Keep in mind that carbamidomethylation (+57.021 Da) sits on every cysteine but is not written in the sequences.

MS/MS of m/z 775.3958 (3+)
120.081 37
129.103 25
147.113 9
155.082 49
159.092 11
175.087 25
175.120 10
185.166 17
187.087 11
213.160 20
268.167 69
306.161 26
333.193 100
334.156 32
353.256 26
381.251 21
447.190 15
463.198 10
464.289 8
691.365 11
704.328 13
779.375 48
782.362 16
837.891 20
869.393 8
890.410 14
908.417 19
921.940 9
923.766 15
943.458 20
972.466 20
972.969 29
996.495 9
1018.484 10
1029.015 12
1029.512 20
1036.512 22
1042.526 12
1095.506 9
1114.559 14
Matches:
1. PGLLTNTMDVFVKEPSFDWK 0.99
Cleavages seen: 11 of 19; Organism: Homo sapiens; Measured neutral mass: 2323.166 Da
Assignments: y1 at 147.113; y2 at 333.193; y6 at 779.375; y7 at 908.417; y8 at 1036.512; y11++ at 691.365; y15++ at 921.940; y16++ at 972.466; y17++ at 1029.015; b2 at 155.082; b3 at 268.167; b4 at 381.251; b9 at 943.458; b10 at 1042.526; b18++ at 996.495; y1-H2O at 129.103; y7-H2O at 890.410; b5-H2O at 464.289; a4 at 353.256; internal TMDV at 447.190; Imm-F at 120.081; Imm-W at 159.092; y16++ isotope at 972.969; y17++ isotope at 1029.512

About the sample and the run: Biological source: Homo sapiens. The experiment used HCD for fragmentation.